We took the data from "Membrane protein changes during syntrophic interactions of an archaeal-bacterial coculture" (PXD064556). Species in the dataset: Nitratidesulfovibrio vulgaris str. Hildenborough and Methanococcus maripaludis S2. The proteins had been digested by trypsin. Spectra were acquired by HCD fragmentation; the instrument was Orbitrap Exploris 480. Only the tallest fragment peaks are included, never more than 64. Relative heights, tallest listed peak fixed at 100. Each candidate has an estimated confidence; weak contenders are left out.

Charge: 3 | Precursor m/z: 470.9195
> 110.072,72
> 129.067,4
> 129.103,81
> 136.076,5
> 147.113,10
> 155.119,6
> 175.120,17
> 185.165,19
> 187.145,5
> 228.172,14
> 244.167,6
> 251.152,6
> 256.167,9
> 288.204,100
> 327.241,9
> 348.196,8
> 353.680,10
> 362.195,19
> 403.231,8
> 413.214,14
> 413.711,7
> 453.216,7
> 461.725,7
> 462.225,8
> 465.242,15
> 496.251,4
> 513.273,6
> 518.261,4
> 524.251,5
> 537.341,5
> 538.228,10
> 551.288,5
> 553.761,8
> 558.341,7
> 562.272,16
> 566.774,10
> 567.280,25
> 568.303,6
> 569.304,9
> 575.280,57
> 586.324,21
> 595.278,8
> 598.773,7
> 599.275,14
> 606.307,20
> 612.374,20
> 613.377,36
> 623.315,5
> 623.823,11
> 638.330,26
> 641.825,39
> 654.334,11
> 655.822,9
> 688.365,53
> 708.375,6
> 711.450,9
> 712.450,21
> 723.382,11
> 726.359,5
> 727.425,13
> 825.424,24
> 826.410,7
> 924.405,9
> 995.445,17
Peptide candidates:
1. KAGESLHLGDDIR (99%)
PTMs: none
Molecular formula: C59H99N19O21
Calculated mass: 1409.7263 Da
Precursor mass error: +7.3 ppm
Backbone bonds with an ion: 10 of 12
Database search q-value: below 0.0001
Protein: Translational regulator CsrA (csrA, Q72EP8)
Residues: 7-19
Measured neutral mass: 1409.737 Da
Order not fixed by the main ion series: G3-E4, S5-L6
Fragment assignments: 110.07 immonium H | 129.07 int. AG | 175.12 y1 | 251.15 int. LH | 288.20 y2 | 353.68 b7-17^2+ | 362.20 b7^2+ | 403.23 y3 | 413.21 y7^2+ | 465.24 prec-17^3+ | 496.25 b10-17^2+ | 513.27 y9^2+ | 518.26 y4 | 553.76 b11-17^2+ | 562.27 b11^2+ | 575.28 y5 | 586.32 b6 | 606.31 y11^2+ | 641.83 y12^2+ | 688.37 y6 | 723.38 b7 | 825.42 y7